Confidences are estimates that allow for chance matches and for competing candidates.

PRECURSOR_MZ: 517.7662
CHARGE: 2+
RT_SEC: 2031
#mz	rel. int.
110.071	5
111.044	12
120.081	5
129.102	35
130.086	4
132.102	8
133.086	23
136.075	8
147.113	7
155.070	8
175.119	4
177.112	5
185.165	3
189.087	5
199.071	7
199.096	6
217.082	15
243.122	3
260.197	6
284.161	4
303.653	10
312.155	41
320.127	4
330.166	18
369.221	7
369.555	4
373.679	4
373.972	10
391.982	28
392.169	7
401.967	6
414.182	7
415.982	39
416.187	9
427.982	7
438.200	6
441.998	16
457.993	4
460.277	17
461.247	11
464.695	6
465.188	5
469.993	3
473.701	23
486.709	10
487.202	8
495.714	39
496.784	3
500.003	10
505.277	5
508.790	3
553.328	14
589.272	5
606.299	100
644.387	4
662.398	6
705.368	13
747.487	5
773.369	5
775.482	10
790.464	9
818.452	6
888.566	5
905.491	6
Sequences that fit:
  DTLVPYGNR (very high, 99%)
Calculated mass: 1033.5193 Da
Intensity explained: 32%
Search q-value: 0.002
Protein: Transmembrane protein 201 (TMEM201, Q5SNT2)
Location: 54-62
Protein's organism: Homo sapiens
Stretches of unproven order: D1-T2, P5-N8
Interpreted peaks: Y immonium (136.075), y1 (175.119), a2 (189.087), b2-H2O (199.071), b2 (217.082), y5²⁺ (303.653), b3-H2O (312.155), b3 (330.166), y5-NH3 (589.272), y5 (606.299), y6 (705.368), y7 (818.452)

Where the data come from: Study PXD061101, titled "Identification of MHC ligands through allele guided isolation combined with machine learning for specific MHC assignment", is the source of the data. In terms of species, the sample is from Homo sapiens. Conditions of this sample: strain: LP-1; material: cell line MHC class I immunopeptides; extract: 35% acetonitrile C18 elution. The workflow contained no protease digestion step. Data were collected with HCD fragmentation on Q Exactive.